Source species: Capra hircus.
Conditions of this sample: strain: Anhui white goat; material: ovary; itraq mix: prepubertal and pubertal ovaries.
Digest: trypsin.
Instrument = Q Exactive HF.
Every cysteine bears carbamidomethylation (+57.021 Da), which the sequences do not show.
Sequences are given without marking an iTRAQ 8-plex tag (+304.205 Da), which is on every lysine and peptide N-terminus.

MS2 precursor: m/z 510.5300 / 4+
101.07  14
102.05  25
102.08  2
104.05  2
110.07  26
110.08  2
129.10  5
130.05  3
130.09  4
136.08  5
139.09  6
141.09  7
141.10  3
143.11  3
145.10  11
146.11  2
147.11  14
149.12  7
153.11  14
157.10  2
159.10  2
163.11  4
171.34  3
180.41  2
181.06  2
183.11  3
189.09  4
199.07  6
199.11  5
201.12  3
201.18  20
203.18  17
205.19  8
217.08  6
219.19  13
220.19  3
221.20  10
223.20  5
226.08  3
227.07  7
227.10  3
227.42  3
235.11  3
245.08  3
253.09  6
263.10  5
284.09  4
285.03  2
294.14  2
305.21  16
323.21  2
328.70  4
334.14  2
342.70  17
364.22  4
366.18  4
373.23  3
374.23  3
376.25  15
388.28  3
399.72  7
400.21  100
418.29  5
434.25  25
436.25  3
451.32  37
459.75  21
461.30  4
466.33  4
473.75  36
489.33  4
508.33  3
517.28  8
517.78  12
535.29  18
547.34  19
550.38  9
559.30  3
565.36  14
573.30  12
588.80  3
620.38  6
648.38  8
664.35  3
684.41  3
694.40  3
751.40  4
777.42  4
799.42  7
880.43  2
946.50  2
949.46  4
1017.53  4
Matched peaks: 400.21 (b(4)++) | 451.32 (y(1)) | 473.75 (b(5)++) | 110.07 (H immonium) | 434.25 (b(1)) | 102.05 (E immonium) | 547.34 (b(2)) | 342.70 (b(3)++) | 305.21 (whole tag) | 101.07 (Q immonium) | 565.36 (y(2)) | 573.30 (b(7)++) | 799.42 (b(4)) | 366.18 (int. IHD) | 1017.53 (b(6)) | 694.40 (y(3)) | 664.35 (b(9)-H2O++) | 946.50 (b(5))
Leading candidate: EIHDFAQLSENK - high, 99%
Mods: only the fixed ones
Backbone bonds with an ion: 10 of 11
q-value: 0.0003
Order not shown by the fragments: L8-S9